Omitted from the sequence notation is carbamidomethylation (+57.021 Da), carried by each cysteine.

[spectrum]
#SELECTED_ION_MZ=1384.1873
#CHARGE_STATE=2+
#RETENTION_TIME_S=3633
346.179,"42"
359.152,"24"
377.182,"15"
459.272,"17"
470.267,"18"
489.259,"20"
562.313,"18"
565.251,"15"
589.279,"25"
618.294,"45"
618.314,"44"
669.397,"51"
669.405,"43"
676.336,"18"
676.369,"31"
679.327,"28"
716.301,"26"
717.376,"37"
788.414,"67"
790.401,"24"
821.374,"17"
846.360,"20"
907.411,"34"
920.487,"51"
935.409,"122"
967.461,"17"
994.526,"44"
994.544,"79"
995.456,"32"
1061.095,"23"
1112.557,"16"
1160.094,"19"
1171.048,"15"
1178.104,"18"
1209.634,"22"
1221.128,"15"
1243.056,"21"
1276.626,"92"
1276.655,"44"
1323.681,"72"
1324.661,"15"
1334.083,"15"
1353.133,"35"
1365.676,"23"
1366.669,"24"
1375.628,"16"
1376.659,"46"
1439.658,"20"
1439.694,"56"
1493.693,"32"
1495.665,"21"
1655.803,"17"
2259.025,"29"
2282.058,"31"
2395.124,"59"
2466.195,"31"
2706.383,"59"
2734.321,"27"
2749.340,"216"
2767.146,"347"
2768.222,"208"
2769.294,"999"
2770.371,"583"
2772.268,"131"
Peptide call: MGINWDFAPVVDVNTNPNNPIIGNR
Estimated probability: 0.90
Mods: none
Molecular formula: C122H187N35O37S
Monoisotopic mass: 2766.3548 Da
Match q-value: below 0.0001
Order not shown by the fragments: M1-A8, P9-V13, T15-N16, P17-N19, P20-I21, I22-R25
Marked peaks:
459.272  y4
669.405  y6
846.360  b7-H2O
907.411  a8
935.409  b8
994.544  y9
1209.634  y11
1323.681  y12

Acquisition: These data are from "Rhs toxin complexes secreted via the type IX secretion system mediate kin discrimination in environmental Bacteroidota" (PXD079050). Material from Chryseobacterium nematophagum was analysed. The sample: material: culture supernatant (secreted proteins); time: overnight culture; extract: TCA precipitation. Proteins were subjected to digestion with trypsin. Mass spectrometer: timsTOF HT.